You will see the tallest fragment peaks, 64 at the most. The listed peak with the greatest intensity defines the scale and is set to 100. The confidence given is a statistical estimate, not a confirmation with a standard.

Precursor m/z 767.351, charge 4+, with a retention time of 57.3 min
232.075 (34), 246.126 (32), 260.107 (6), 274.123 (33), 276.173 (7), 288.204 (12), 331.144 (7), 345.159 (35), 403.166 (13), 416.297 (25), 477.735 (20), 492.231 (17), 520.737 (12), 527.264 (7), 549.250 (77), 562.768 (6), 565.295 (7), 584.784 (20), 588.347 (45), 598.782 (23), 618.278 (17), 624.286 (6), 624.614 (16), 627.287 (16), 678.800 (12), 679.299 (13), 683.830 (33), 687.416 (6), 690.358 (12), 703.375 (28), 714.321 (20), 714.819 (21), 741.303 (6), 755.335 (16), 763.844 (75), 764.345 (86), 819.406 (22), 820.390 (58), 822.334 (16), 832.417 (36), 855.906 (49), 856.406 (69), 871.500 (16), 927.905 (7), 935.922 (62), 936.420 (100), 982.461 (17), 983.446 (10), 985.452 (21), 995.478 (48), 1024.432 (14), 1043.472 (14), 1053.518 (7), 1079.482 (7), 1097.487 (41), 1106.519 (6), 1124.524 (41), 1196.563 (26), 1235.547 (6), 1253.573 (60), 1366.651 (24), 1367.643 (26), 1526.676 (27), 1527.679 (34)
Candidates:
#1 FKK(+114.04)GDEYDVC(+57.02)AIC(+57.02)LEEYEDGDKLR, 70%
#2 FK(+114.04)KGDEYDVC(+57.02)AIC(+57.02)LEEYEDGDKLR, 30%
The site of the modification is ambiguous.
Protein match: E3 ubiquitin-protein ligase RNF13 (Rnf13, O54965)
Assignments under the best match:
* 232.075 = internal C(+57.02)A
* 246.126 = internal IC(+57.02)-CO
* 260.107 = internal VC(+57.02)
* 274.123 = internal IC(+57.02)
* 276.173 = b(2)
* 288.204 = y(2)
* 331.144 = internal VC(+57.02)A
* 345.159 = internal C(+57.02)AI
* 403.166 = internal C(+57.02)LE
* 416.297 = y(3)
* 549.250 = b(8)++
* 562.768 = y(9)++
* 588.347 = y(5)
* 598.782 = b(9)++
* 618.278 = y(10)-H2O++
* 624.286 = y(15)+++
* 627.287 = y(10)++
* 678.800 = b(10)++
* 679.299 = b(10)++ 13C
* 683.830 = y(11)++
* 690.358 = b(5)
* 703.375 = y(6)
* 714.321 = b(11)++
* 714.819 = b(11)++ 13C
* 755.335 = y(12)-NH3++
* 763.844 = y(12)++
* 764.345 = y(12)++ 13C
* 819.406 = b(6)
* 820.390 = y(13)++
* 832.417 = y(7)
* 855.906 = y(14)++
* 856.406 = y(14)++ 13C
* 935.922 = y(15)++
* 936.420 = y(15)++ 13C
* 982.461 = b(7)
* 985.452 = y(16)++
* 995.478 = y(8)
* 1079.482 = b(8)-H2O
* 1097.487 = b(8)
* 1106.519 = y(9)-H2O
* 1124.524 = y(9)
* 1196.563 = b(9)
* 1235.547 = y(10)-H2O
* 1253.573 = y(10)
* 1366.651 = y(11)
* 1367.643 = y(11) 13C
* 1526.676 = y(12)
* 1527.679 = y(12) 13C

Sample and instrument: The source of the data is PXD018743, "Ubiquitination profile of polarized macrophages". Sample organism: Mus musculus. Recorded for this sample: material: macrophages; treatment: vehicle (PBS); extract: K-ε-GG ubiquitin remnant peptide enrichment. The protease here was trypsin. Instrument: Q Exactive; fragmentation: HCD.